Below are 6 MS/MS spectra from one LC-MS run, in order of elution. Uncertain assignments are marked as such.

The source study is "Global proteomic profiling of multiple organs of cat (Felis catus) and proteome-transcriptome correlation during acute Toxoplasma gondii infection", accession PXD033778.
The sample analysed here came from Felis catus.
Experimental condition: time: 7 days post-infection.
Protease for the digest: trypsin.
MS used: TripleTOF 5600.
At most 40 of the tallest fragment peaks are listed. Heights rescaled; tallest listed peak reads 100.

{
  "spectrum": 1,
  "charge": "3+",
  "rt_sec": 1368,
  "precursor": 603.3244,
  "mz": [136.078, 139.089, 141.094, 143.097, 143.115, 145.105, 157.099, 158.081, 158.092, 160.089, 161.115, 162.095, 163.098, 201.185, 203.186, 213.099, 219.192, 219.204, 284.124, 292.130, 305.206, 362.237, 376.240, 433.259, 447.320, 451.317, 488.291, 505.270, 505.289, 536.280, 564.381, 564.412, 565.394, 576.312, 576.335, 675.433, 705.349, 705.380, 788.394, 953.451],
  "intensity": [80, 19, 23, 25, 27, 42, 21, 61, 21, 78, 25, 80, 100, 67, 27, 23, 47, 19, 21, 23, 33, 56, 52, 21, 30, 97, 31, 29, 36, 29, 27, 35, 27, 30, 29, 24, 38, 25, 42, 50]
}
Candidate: (itraq8)-AEAETM(ox)YQIK(itraq8)
Estimated probability: 99%
Runners-up: none
Mods: an iTRAQ 8-plex tag on the N-terminus, oxidation on M6 and an iTRAQ 8-plex tag on K10
Formula: C65[13C]14H130N18[15N]2O25S
Matched intensity: 27%
Order not fixed by the main ion series: A1-E2, T5-M6, Y7-Q8
Marked peaks: 136.08 is imm. Y, 451.32 is y1, 505.29 is b2, 564.41 is y2, 576.34 is b3, 675.43 is y3-17, 705.38 is b4, 788.39 is b5-18, 953.45 is b6

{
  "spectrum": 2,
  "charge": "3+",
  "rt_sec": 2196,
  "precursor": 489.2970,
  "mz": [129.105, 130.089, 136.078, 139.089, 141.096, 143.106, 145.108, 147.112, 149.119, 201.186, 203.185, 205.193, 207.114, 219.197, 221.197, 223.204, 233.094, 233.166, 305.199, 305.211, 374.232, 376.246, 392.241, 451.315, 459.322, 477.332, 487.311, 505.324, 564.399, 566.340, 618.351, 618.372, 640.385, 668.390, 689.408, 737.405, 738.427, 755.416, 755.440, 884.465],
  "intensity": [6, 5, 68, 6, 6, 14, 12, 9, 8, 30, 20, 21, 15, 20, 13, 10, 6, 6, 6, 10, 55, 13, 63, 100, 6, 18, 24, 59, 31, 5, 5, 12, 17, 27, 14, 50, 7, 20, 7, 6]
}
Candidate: (itraq8)-SLYSFIK(itraq8)
Estimated probability: 99%
Runners-up: none
Mods: an iTRAQ 8-plex tag on the N-terminus and an iTRAQ 8-plex tag on K7
Formula: C56[13C]14H112N14[15N]2O17
Matched intensity: 51%
Order not fixed by the main ion series: none
Marked peaks: 305.21 is intact tag, 392.24 is b1, 451.32 is y1, 477.33 is a2, 487.31 is b2-18, 505.32 is b2, 564.40 is y2, 640.39 is a3, 668.39 is b3, 737.41 is b4-18, 755.42 is b4, 884.47 is b5-18

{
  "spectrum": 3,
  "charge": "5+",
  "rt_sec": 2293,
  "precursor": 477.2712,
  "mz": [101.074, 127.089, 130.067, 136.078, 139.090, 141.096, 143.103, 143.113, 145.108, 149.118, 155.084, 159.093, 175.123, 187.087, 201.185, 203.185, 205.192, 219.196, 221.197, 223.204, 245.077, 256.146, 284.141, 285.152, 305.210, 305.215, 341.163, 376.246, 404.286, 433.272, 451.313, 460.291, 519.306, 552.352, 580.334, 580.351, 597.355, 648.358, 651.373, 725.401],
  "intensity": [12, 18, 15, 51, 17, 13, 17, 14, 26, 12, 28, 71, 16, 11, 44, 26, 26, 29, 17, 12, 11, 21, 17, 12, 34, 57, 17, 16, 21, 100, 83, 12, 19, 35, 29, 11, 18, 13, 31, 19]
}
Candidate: (itraq8)-QFASQANVVGPWIQTK(itraq8)
Estimated probability: 90%
Runners-up: none
Mods: an iTRAQ 8-plex tag on the N-terminus and an iTRAQ 8-plex tag on K16
Formula: C95[13C]14H172N28[15N]2O29
Matched intensity: 40%
Order not fixed by the main ion series: S4-T15
Marked peaks: 159.09 is imm. W, 305.22 is intact tag, 341.16 is int(GPW), 433.27 is b1, 451.31 is y1, 552.35 is a2, 580.33 is b2, 651.37 is b3

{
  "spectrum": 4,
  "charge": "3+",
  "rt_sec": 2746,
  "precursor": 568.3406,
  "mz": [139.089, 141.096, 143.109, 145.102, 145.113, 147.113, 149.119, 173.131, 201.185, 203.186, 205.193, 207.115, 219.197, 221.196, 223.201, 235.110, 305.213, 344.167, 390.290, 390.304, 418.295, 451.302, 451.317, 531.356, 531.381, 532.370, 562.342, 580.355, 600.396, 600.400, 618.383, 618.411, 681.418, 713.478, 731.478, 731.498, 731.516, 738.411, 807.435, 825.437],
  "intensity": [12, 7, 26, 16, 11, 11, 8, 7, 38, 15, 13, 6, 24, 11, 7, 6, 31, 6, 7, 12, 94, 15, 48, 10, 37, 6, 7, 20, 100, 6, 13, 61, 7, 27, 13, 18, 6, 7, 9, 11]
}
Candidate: (itraq8)-IISIFSGTEK(itraq8)
Estimated probability: 99%
Runners-up: none
Mods: an iTRAQ 8-plex tag on the N-terminus and an iTRAQ 8-plex tag on K10
Formula: C64[13C]14H131N17[15N]2O22
Matched intensity: 47%
Order not fixed by the main ion series: F5-G7
Marked peaks: 305.21 is intact tag, 390.30 is a1, 418.30 is b1, 451.32 is y1, 531.38 is b2, 562.34 is prec-18^3, 580.36 is y2, 600.40 is b3-18, 618.41 is b3, 681.42 is y3, 713.48 is b4-18, 731.50 is b4

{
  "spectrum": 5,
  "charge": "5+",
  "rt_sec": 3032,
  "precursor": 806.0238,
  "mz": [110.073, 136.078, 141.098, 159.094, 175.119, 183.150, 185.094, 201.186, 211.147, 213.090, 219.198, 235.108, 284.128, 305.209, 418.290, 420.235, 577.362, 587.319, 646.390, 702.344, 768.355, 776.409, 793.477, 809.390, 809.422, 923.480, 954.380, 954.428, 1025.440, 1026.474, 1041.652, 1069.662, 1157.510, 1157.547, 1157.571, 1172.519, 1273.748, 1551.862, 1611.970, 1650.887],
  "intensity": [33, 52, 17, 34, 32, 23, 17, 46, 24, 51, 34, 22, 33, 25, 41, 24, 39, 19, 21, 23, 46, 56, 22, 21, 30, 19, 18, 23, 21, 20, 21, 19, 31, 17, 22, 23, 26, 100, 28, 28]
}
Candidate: (itraq8)-DQFNLISFSGDATQWK(itraq8)PLLVPASAEDVNQAR
Estimated probability: 60%
Runners-up: none
Marked peaks: 159.09 is imm. W, 175.12 is y1, 305.21 is intact tag, 420.24 is b1, 587.32 is y5, 702.34 is y6, 809.42 is b4, 1157.55 is y11

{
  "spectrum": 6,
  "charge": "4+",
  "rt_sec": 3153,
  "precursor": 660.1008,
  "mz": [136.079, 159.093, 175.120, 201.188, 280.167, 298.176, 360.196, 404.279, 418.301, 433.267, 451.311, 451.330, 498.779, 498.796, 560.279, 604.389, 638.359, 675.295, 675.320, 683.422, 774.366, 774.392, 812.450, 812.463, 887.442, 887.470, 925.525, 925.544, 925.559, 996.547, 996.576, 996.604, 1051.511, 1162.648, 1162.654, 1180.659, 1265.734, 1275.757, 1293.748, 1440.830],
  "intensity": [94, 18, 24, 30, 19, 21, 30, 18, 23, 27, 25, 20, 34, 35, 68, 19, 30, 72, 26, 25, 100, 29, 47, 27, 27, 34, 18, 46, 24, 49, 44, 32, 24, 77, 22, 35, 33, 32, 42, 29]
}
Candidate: (itraq8)-QLHELAPSIFFYLVDAEQGR
Estimated probability: 99%
Runners-up: none
Mods: an iTRAQ 8-plex tag on the N-terminus
Formula: C115[13C]7H185N30[15N]O34
Matched intensity: 51%
Order not fixed by the main ion series: L2-H3, P7-S8, F11-Y12, A16-E17, Q18-G19
Marked peaks: 175.12 is y1, 280.17 is int(PSI-18), 298.18 is int(PSI), 360.20 is y3, 433.27 is b1, 498.80 is b6^2, 560.28 is y5, 675.30 is y6, 683.42 is b3, 774.37 is y7, 812.46 is b4, 887.47 is y8, 925.54 is b5, 996.58 is b6, 1162.65 is b8-18, 1180.66 is b8, 1275.76 is b9-18, 1293.75 is b9, 1440.83 is b10